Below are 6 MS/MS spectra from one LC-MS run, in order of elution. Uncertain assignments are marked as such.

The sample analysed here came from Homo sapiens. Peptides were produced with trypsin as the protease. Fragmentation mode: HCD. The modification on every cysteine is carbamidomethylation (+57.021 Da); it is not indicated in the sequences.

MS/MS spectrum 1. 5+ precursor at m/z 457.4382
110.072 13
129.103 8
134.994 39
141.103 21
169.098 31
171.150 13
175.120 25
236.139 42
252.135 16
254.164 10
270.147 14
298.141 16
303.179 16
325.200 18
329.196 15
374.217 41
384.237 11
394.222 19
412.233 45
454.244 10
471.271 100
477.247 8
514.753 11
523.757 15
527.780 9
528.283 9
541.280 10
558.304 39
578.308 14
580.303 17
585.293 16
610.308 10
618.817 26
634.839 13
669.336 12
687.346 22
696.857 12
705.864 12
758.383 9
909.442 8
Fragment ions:
175.120,y1 +R
303.179,y2 +Q
374.217,y3 +A
471.271,y4 +P
236.139,y4^2+
558.304,y5 +S
687.346,y6 +E
758.383,y7 +A
254.164,b2 +RP
325.200,b3 +A
412.233,b4 +S
909.442,b9
523.757,b10^2+ +H
580.303,b11^2+ +L
454.244,y4-NH3
541.280,y5-NH3
669.336,y6-H2O
394.222,b4-H2O
578.308,b6-H2O
514.753,b10-H2O^2+
705.864,b14-H2O^2+
384.237,a4
141.103,int(PA-CO)
169.098,int(PA)
252.135,int(PAT-H2O)
270.147,int(PAT)
298.141,int(PAE)
477.247,int(PEHL)
110.072,imm(H)
Assignment: RPASPSSPEHLPATPAESPAQR
Reliability: 0.99
PTMs: none; Elemental formula: C97H155N31O33; Monoisotopic mass: 2282.1404 Da; Share of listed intensity explained: 79%; Cleavages seen: 13 of 21

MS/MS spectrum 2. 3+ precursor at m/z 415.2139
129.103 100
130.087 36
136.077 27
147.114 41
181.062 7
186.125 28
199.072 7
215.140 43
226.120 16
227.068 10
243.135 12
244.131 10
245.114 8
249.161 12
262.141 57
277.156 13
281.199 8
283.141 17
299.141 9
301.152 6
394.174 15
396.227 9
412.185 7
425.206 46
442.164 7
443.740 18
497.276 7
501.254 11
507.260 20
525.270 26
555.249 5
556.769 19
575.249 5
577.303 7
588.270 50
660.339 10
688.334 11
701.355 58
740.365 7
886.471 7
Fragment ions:
147.114,y1 +K
262.141,y2 +D
425.206,y3 +Y
588.270,y4 +Y
701.355,y5 +L
886.471,y7 +GK
443.740,y7^2+
501.254,y8^2+ +D
243.135,b2 +IE
129.103,y1-H2O
130.087,y1-NH3
244.131,y2-H2O
245.114,y2-NH3
556.769,y9-H2O^2+
525.270,b5-H2O
215.140,a2
186.125,int(GK)
249.161,int(LY-CO)
277.156,int(LY)
301.152,int(DGK)
442.164,int(YYD)
555.249,int(LYYD)
136.077,imm(Y)
Assignment: IEDGKLYYDK
Reliability: 0.99
PTMs: none; Elemental formula: C57H86N12O19; Monoisotopic mass: 1242.6132 Da; Share of listed intensity explained: 79%; Cleavages seen: 7 of 9

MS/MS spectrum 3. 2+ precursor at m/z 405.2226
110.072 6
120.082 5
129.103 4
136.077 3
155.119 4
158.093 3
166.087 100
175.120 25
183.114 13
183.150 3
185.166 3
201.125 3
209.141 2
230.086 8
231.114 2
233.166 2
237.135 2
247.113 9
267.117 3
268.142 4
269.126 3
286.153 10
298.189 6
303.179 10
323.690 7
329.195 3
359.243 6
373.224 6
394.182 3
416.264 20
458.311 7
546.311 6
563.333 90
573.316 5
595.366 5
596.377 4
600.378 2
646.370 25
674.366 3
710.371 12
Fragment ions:
175.120,y1 +R
303.179,y2 +Q
416.264,y3 +L
563.333,y4 +F
710.371,y5 +M(+15.99)
247.113,b2 +VM(+15.99)
394.182,b3 +F
158.093,y1-NH3
286.153,y2-NH3
546.311,y4-NH3
646.370,y5-CH4SO
183.114,b2-CH4SO
373.224,p-CH4SO^2+
120.082,imm(F)
Assignment: VM(+15.99)FLQR
Reliability: 0.99
PTMs: oxidation on M2; Elemental formula: C36H60N10O9S; Monoisotopic mass: 808.4265 Da; Share of listed intensity explained: 54%; Cleavages seen: 5 of 5

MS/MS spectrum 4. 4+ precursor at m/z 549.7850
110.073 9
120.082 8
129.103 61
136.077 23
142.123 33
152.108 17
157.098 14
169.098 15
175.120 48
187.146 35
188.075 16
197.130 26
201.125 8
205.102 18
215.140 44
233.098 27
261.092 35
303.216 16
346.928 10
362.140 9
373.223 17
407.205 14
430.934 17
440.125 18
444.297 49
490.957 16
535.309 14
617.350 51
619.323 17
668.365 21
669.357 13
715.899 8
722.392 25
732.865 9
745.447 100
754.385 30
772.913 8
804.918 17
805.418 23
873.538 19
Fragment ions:
303.216,y2 +RK
152.108,y2^2+
535.309,y4 +MT
745.447,y6 +PI
373.223,y6^2+
873.538,y7 +K
668.365,y11^2+
754.385,y13^2+ +GD
804.918,y14^2+ +T
215.140,b2 +LT
129.103,y1-H2O
722.392,y13-CH4SO^2+
772.913,y14-CH4SO^2+
197.130,b2-H2O
187.146,a2
362.140,int(TME)
805.418,y14^2+ iso1
Assignment: LTMELTGDSM(+15.99)EVKPIMTRK
Reliability: 0.90
PTMs: oxidation on M10; Elemental formula: C92H162N24O31S3; Monoisotopic mass: 2195.1000 Da; Share of listed intensity explained: 50%; Cleavages seen: 8 of 18

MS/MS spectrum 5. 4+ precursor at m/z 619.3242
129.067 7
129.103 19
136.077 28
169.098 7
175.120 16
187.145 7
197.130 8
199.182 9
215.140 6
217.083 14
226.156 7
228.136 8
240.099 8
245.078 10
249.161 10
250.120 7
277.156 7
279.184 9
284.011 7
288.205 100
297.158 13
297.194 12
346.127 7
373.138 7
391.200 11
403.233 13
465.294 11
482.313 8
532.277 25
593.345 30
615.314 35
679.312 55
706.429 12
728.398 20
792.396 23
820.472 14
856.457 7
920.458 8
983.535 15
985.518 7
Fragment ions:
175.120,y1 +R
288.205,y2 +L
403.233,y3 +D
532.277,y4 +E
679.312,y5 +M(+15.99)
792.396,y6 +I
920.458,y7 +Q
226.156,b2 +KP
297.194,b3 +A
593.345,b6 +PAQ
706.429,b7 +L
820.472,b8 +N
983.535,b9 +Y
615.314,y5-CH4SO
728.398,y6-CH4SO
856.457,y7-CH4SO
279.184,b3-H2O
169.098,int(PA)
187.145,int(LT-CO)
197.130,int(LT-H2O)
215.140,int(LT)
217.083,int(TD)
228.136,int(LN)
245.078,int(DE)
249.161,int(YL-CO)
277.156,int(YL)
297.158,int(PAQ)
346.127,int(TDE)
373.138,int(DEQ)
391.200,int(LNY)
136.077,imm(Y)
Assignment: KPAPAQLNYLLTDEQIM(+15.99)EDLR
Reliability: 0.99
PTMs: oxidation on M17; Elemental formula: C108H176N28O36S; Monoisotopic mass: 2473.2523 Da; Share of listed intensity explained: 87%; Cleavages seen: 13 of 20

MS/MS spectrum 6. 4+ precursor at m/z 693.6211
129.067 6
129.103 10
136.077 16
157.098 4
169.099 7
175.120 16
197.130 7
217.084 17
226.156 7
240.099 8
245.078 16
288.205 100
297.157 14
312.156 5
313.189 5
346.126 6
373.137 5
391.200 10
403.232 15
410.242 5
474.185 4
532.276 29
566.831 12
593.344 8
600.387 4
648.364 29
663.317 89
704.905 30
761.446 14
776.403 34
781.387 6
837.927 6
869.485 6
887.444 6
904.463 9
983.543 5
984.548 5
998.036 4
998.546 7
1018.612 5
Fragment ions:
175.120,y1 +R
288.205,y2 +L
403.232,y3 +D
532.276,y4 +E
663.317,y5 +M
776.403,y6 +I
1018.612,b9
566.831,b10^2+ +N
648.364,b11^2+ +Y
704.905,b12^2+ +L
761.446,b13^2+ +L
869.485,b15^2+ +TD
998.546,b17^2+ +EQ(+0.98)
887.444,y7-H2O
169.099,int(PA)
217.084,int(TD)
226.156,int(KP)
245.078,int(DE)
297.157,int(PAQ)
313.189,int(AQL)
346.126,int(TDE)
391.200,int(LNY)
410.242,int(PAQL)
136.077,imm(Y)
Assignment: RRKPAPAQLNYLLTDEQ(+0.98)IMEDLR
Reliability: 0.75
Other possibilities: RRKPAPAQLNYLLTDEQIMEDLR as its M+1 isotope (0.15); RRKPAPAQLN(+0.98)YLLTDEQIMEDLR (0.05)